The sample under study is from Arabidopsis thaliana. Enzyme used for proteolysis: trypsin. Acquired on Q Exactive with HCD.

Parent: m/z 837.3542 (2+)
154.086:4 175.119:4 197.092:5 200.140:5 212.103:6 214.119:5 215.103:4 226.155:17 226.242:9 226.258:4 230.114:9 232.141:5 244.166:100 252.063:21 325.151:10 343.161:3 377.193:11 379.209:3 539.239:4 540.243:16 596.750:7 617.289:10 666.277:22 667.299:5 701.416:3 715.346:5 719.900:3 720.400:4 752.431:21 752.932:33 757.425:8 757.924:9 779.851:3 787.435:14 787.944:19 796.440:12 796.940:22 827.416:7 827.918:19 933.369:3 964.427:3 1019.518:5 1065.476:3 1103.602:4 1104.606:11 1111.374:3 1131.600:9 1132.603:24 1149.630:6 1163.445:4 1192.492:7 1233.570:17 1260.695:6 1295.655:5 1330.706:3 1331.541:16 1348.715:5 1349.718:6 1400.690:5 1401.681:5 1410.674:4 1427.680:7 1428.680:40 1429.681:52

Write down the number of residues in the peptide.
14 residues.

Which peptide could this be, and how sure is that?
[+42.0106]-ATQPATES[+79.9663]VQC[+57.0215]FGR (confidence 95%)

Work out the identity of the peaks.
y1 (175.12), b2-H2O (197.09), b2 (215.10), y2 (232.14), b3-H2O (325.15), b3 (343.16), y3 (379.21), y4 (539.24), y11-H3PO4^2 (617.29), y11^2 (666.28), y5 (667.30), y7 (933.37), y8-H3PO4 (964.43), y9-H3PO4 (1065.48), y9 (1163.45), y11-H3PO4 (1233.57), y11 (1331.54)

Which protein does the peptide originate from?
Small ribosomal subunit protein uS9z (RPS16A, Q9SK22), residues 2 to 15 (shared; other genes: 2).